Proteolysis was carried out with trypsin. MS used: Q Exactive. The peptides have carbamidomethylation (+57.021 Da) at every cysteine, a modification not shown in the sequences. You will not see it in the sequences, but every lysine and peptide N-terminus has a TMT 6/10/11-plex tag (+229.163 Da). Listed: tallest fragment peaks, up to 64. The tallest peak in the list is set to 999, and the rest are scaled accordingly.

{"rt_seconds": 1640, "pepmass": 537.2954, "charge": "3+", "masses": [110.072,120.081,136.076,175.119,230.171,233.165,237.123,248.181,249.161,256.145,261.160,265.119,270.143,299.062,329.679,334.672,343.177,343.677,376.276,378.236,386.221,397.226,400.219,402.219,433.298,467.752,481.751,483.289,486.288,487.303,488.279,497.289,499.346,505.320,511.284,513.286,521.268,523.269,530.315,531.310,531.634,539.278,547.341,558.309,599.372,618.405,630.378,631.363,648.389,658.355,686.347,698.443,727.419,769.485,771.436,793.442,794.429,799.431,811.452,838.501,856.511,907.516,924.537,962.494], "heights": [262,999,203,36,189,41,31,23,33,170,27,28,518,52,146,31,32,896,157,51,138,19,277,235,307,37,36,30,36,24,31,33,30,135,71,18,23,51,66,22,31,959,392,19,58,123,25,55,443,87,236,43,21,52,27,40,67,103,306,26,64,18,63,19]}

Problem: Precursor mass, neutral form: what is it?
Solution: Evaluating 3 × (m/z − 1.00728) gives 1608.864 Da.

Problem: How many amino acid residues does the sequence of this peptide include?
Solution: Number of residues: 10.

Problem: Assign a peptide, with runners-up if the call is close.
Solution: GDHFLYTNGK
Confidence: very high, 99%

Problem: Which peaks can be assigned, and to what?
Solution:
110.07,immonium H
120.08,immonium F
136.08,immonium Y
230.17,cleaved tag
233.17,int. FL-CO
237.12,int. YT-CO
261.16,int. FL
265.12,int. YT
270.14,b3++
334.67,b4-H2O++
343.68,b4++
376.28,y1+
397.23,y5-H2O++
400.22,b5++
402.22,b2+
433.30,y2+
481.75,b6++
511.28,a3+
521.27,b3-H2O+
523.27,b7-H2O++
530.32,y3-NH3+
539.28,b3+
547.34,y3+
630.38,y4-H2O+
631.36,y4-NH3+
648.39,y4+
658.36,a4+
686.35,b4+
771.44,a5+
793.44,y5-H2O+
794.43,y5-NH3+
799.43,b5+
811.45,y5+
907.52,y6-NH3+
924.54,y6+
962.49,b6+
Probable second peptide in the scan: QQLVASHLEK (3+, m/z 537.66): b2+ 486.29, y2+ 505.32, b3+ 599.37, y3+ 618.41, b4+ 698.44, b6+ 856.51